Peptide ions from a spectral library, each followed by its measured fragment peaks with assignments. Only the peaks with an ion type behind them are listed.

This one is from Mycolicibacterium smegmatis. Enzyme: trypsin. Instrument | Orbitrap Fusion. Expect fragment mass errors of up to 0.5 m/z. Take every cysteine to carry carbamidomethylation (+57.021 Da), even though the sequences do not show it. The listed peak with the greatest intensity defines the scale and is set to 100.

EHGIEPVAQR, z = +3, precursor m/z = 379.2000
175.16	69	y1+
249.08	33	b2-H2O+
267.12	40	b2+
303.17	23	y2+
324.15	45	b3+
374.25	100	y3+
375.19	24	y3+ isotope
419.19	14	b4-H2O+
437.19	26	b4+
456.27	9	y4-NH3+
473.33	26	y4+
548.26	12	b5-H2O+
566.28	19	b5+
570.39	14	y5+
Est. probability: 99%

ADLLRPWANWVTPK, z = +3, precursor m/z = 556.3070
129.10	19	y1-H2O+
147.15	19	y1+
159.13	71	imm W
187.07	32	b2+
226.21	20	y2-H2O+
244.20	100	y2+
345.19	34	y3+
413.18	12	b4+
628.08	28	y10++
630.24	14	y5+
684.67	28	y11++
1037.56	15	b9+
Est. probability: 99%